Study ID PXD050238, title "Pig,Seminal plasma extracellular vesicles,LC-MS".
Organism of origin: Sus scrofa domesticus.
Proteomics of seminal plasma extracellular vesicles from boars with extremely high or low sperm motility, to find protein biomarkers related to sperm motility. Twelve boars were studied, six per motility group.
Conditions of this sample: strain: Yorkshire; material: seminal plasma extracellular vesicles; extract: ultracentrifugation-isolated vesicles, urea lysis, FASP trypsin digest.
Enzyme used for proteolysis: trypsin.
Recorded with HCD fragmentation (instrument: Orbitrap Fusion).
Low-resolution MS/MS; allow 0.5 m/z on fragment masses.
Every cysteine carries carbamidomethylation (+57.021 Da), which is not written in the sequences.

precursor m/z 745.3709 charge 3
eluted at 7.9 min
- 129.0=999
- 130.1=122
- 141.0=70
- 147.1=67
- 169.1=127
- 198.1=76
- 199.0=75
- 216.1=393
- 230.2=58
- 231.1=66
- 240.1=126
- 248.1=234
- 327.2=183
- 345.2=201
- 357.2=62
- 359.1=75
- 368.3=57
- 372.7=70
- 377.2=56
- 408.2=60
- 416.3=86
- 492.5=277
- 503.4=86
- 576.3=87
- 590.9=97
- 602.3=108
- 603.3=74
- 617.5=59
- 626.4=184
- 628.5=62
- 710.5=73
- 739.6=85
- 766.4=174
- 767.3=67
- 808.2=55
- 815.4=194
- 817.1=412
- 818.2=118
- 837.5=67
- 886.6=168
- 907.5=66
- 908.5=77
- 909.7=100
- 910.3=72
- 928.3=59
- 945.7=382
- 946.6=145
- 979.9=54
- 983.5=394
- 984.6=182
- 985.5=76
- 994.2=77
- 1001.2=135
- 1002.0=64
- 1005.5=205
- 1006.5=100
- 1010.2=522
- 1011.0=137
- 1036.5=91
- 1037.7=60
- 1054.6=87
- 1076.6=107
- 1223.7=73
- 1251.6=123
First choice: SKEAGEPTKTEAPAAPAAQETK and a sodium ion in place of a proton (+21.982 Da), position not fixed by the fragments
Certainty: 90%
Protein: Brain abundant membrane attached signal protein 1 (BASP1, A0A8D0PSH7)
Position in protein: 143-164
Organism: Sus scrofa
Ions assigned:
- 129.0=999 <y1-H2O>
- 130.1=122 <?>
- 141.0=70 <?>
- 147.1=67 <y1>
- 169.1=127 <?>
- 198.1=76 <b2-H2O>
- 199.0=75 <?>
- 216.1=393 <b2>
- 230.2=58 <y2-H2O>
- 231.1=66 <y2-NH3>
- 240.1=126 <?>
- 248.1=234 <y2>
- 327.2=183 <b3-H2O>
- 345.2=201 <b3>
- 357.2=62 <?>
- 359.1=75 <y3-H2O>
- 368.3=57 <?>
- 372.7=70 <y7²⁺>
- 377.2=56 <y3>
- 408.2=60 <y8²⁺>
- 416.3=86 <b4>
- 492.5=277 <y10²⁺>
- 503.4=86 <?>
- 576.3=87 <y5>
- 590.9=97 <b11²⁺>
- 602.3=108 <b6>
- 603.3=74 <?>
- 617.5=59 <?>
- 626.4=184 <b12²⁺>
- 628.5=62 <?>
- 710.5=73 <?>
- 739.6=85 <p-H2O³⁺>
- 766.4=174 <?>
- 767.3=67 <?>
- 808.2=55 <?>
- 815.4=194 <y8>
- 817.1=412 <y16²⁺>
- 818.2=118 <?>
- 837.5=67 <?>
- 886.6=168 <y9>
- 907.5=66 <?>
- 908.5=77 <?>
- 909.7=100 <?>
- 910.3=72 <?>
- 928.3=59 <?>
- 945.7=382 <y19²⁺>
- 946.6=145 <?>
- 979.9=54 <?>
- 983.5=394 <y10>
- 984.6=182 <y10 13C>
- 985.5=76 <?>
- 994.2=77 <b20²⁺>
- 1001.2=135 <?>
- 1002.0=64 <?>
- 1005.5=205 <?>
- 1006.5=100 <?>
- 1010.2=522 <y20²⁺>
- 1011.0=137 <?>
- 1036.5=91 <?>
- 1037.7=60 <?>
- 1054.6=87 <y11>
- 1076.6=107 <?>
- 1223.7=73 <?>
- 1251.6=123 <b12>